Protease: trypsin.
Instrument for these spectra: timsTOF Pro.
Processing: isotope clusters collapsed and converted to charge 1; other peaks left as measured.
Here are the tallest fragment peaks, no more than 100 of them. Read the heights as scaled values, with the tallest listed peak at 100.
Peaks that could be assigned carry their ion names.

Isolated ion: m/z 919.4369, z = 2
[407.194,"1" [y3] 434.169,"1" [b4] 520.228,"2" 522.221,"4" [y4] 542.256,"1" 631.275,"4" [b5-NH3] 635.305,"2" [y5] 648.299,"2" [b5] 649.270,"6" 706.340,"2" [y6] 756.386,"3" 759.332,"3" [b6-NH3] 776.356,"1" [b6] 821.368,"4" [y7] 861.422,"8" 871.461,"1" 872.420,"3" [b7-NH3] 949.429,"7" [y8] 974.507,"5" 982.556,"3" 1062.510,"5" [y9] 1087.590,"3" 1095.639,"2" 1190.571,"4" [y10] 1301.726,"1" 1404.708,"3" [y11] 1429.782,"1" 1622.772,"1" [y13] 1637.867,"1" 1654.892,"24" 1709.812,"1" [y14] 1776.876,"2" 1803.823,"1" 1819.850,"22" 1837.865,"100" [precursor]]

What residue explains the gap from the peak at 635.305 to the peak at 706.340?
The spacing of 71.035 matches alanine (A), whose residue mass is 71.037.

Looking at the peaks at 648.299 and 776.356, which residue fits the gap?
The interval measures 128.057 and matches glutamine (Q), residue mass 128.059.

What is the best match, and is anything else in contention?
QSSMK[hydroxyisobutyryl]QIQDAIDMEK [good, 90%]

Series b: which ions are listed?
b4, b5 and b6.